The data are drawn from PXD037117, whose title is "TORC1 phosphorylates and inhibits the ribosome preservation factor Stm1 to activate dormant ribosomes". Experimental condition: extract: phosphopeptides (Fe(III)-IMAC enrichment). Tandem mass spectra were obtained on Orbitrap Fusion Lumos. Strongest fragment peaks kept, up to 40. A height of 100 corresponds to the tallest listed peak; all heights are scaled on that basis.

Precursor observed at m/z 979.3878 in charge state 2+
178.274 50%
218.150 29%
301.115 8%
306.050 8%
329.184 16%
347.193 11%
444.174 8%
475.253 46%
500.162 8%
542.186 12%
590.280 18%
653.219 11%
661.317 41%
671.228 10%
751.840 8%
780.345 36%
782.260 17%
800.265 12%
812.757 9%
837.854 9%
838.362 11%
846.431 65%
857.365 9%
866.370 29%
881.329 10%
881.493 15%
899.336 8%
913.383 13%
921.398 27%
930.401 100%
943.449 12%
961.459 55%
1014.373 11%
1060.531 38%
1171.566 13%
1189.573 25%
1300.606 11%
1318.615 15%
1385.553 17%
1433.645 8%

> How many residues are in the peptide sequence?
The peptide is 20 residues long.

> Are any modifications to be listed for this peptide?
Yes, this peptide has phosphorylation on S6.

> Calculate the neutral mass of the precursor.
Taking the proton mass 1.00728 off the m/z and then multiplying by 2 gives 1956.761 Da.

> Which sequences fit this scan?
GAGDGS(+79.97)DEEVDGKADGAEAK, confident

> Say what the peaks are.
y2 218.150, y3 347.193, y5 475.253, y6 590.280, y7 661.317, y9 846.431, y10 961.459, y11 1060.531, y12 1189.573, y13 1318.615, y14 1433.645, b4 301.115, y3-H2O 329.184, y10-H2O 943.449, y12-H2O 1171.566, y13-H2O 1300.606, y15-H3PO4++ 751.840, y16-H3PO4++ 780.345, y17-H3PO4++ 837.854, y18-H3PO4++ 866.370, b7-H3PO4 542.186, b8-H3PO4 671.228, b9-H3PO4 800.265, b10-H3PO4 899.336, b11-H3PO4 1014.373, b15-H3PO4 1385.553, p-H3PO4++ 930.401, y17-H3PO4++ isotope 838.362

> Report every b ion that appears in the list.
b4.

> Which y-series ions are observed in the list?
y2, y3, y5, y6, y7, y9, y10, y11, y12, y13 and y14.

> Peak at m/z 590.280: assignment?
Peak at m/z 590.280, assigned y6: the last 6 residues (DGAEAK), charge 1+.